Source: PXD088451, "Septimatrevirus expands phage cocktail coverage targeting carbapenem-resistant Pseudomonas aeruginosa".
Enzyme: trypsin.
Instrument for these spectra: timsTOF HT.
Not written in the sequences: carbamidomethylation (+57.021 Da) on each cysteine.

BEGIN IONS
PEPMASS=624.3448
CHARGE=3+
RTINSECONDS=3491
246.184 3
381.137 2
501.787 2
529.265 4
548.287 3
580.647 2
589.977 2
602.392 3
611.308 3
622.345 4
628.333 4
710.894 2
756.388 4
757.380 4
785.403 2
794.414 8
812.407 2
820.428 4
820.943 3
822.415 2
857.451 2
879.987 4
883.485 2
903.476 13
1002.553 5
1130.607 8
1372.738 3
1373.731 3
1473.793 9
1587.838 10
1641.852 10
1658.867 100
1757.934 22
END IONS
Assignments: y2 at 246.18; y5 at 602.39; y8 at 903.48; y9 at 1002.55; y10 at 1130.61; y11++ at 622.35; y12 at 1372.74; y13 at 1473.79; y14 at 1587.84; y14++ at 794.41; y15 at 1658.87; y16 at 1757.93; b6 at 628.33; y14-H2O++ at 785.40; y15-NH3 at 1641.85; y15-H2O++ at 820.94; b6-NH3 at 611.31; y12 M+1 at 1373.73
Call: IVANTEIQVGEDKIDVK (confidence 99%)
PTMs: none
Cleavages seen: 11 of 16
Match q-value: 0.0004
Specificity: one end was not made by the enzyme